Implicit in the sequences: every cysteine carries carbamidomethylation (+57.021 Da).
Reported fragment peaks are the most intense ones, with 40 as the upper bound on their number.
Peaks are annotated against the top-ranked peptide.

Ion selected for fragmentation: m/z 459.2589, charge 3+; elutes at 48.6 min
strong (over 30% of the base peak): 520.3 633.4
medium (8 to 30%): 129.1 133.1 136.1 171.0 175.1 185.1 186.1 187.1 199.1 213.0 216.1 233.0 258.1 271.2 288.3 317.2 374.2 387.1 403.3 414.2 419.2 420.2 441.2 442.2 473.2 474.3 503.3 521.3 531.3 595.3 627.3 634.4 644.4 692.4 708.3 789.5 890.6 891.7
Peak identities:
175.1  y1
185.1  a2
271.2  y2-NH3
288.3  y2
317.2  y5++
419.2  y3
503.3  y4-NH3
520.3  y4
521.3  y4 M+1
633.4  y5
634.4  y5 M+1
644.4  b7
789.5  y7
890.6  y8
Proposed peptides:
1) VIGSETGVITMLR, 0.99
Formula: C59H106N16O19S | Precursor error: +0.6 ppm | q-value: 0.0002 | Precursor neutral mass: 1374.755 Da | Stretches of unproven order: V1-E5

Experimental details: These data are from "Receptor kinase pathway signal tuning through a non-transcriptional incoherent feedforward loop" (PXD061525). Organism: Arabidopsis thaliana. Sample conditions: treatment: CLE45 peptide; material: roots; dose: 20 nM; time: 3 h treatment; extract: anti-GFP immunoprecipitate, gel lane 15-250 kDa. Protein digestion was performed with trypsin. Tandem mass spectra were obtained on Orbitrap Fusion. Fragments were measured at unit resolution, so match them within 0.5 m/z.